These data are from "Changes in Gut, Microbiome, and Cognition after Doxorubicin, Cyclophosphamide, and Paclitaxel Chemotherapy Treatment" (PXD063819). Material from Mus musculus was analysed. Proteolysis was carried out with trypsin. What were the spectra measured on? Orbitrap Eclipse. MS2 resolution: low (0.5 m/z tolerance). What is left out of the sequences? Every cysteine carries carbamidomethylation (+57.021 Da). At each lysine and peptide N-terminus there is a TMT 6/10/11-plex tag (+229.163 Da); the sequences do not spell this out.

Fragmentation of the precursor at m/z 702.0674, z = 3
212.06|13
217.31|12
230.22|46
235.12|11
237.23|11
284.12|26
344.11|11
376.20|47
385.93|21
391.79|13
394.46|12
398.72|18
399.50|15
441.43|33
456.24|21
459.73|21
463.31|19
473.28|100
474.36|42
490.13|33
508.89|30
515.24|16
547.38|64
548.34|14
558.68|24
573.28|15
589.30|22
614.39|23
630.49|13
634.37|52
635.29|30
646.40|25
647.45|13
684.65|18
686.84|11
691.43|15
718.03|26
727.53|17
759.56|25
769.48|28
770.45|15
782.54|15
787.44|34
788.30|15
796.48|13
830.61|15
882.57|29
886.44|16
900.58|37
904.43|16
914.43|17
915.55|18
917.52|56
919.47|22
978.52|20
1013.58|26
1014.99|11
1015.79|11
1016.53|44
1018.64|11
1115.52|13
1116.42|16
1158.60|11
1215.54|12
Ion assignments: 376.20: y_1, 473.28: y_2-NH3, 474.36: y_2-NH3 isotope, 508.89: b_7++, 547.38: y_3, 548.34: y_3 isotope, 634.37: b_3, 646.40: y_4, 647.45: y_4 isotope, 759.56: y_5, 917.52: b_6, 1016.53: b_7, 1115.52: b_8
Proposed peptide: EFQPGEVVVMLVGNK [99%]
Mods: only the fixed ones; Elemental formula: C90[13C]8H160N20[15N]2O26S; Calculated mass: 2103.1804 Da; Precursor error: -0.0 ppm; Matched intensity: 35%; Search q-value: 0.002; Protein match: Ras-related protein Rab-17 (Rab17, P35292); Organism: Mus musculus; Order not fixed by the main ion series: E1-Q3, P4-E6, V9-M10, G13-N14